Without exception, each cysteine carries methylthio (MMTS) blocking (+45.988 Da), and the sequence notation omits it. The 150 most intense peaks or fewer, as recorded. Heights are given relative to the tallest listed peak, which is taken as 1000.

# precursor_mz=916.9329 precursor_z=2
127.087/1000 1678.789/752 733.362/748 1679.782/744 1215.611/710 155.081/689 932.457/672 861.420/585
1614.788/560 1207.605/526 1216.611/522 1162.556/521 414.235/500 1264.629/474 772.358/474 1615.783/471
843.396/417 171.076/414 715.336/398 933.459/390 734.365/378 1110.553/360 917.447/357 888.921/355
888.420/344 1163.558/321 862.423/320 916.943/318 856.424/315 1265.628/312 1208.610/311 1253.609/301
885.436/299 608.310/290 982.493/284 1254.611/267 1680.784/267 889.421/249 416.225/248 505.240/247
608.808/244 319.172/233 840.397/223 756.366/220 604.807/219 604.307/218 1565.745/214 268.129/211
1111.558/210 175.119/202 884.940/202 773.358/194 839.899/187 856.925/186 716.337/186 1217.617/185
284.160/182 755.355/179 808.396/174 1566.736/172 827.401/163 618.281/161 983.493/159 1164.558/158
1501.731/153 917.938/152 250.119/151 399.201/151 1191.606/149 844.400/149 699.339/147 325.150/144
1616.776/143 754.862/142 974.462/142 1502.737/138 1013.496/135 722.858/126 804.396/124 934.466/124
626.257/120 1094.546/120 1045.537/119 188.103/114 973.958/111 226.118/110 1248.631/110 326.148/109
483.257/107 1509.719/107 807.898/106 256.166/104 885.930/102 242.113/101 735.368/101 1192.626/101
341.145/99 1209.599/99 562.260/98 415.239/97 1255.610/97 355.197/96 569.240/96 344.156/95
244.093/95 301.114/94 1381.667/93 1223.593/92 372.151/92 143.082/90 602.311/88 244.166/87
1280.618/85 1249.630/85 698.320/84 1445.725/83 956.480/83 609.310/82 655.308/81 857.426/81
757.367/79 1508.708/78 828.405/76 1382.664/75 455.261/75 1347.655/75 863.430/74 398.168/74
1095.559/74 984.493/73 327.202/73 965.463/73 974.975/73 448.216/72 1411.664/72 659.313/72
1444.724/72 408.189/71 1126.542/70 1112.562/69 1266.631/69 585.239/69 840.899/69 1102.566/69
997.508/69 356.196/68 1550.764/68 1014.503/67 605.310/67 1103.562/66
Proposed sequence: no reliable match
Precursor neutral mass: 1831.851 Da

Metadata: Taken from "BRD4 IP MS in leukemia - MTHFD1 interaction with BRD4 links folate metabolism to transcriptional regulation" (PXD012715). The biological material was derived from Homo sapiens. Experimental condition: material: nuclear extract of leukemia cells; treatment: IgG control pull-down; extract: BRD4 immunopurification, on-bead digest. Digestion protease: trypsin. Acquired on Q Exactive with HCD.